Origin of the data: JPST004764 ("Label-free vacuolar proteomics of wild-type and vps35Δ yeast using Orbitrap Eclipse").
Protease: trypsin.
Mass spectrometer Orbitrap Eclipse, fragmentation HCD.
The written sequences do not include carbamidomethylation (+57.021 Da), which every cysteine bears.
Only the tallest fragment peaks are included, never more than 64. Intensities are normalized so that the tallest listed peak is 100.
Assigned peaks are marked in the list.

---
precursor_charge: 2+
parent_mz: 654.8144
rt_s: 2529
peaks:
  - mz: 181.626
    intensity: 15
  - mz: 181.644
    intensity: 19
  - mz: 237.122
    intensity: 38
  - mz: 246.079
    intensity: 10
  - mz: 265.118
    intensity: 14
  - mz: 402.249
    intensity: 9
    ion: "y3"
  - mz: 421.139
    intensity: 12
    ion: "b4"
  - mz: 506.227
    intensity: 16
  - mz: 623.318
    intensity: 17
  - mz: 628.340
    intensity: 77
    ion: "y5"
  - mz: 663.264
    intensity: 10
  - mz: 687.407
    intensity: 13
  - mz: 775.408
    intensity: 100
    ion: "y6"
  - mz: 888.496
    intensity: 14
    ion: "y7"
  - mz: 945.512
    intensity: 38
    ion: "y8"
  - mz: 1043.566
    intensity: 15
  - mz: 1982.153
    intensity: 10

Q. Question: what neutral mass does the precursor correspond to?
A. The calculation (m/z − 1.00728) × 2 returns 1307.614 Da.

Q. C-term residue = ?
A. Arginine, i.e. R.

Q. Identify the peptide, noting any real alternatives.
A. TDM(ox)GIFPELNR [very strong]

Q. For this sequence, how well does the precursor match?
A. Theory gives m/z 654.8163; the error is then -2.9 ppm.

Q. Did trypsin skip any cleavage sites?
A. The peptide contains none.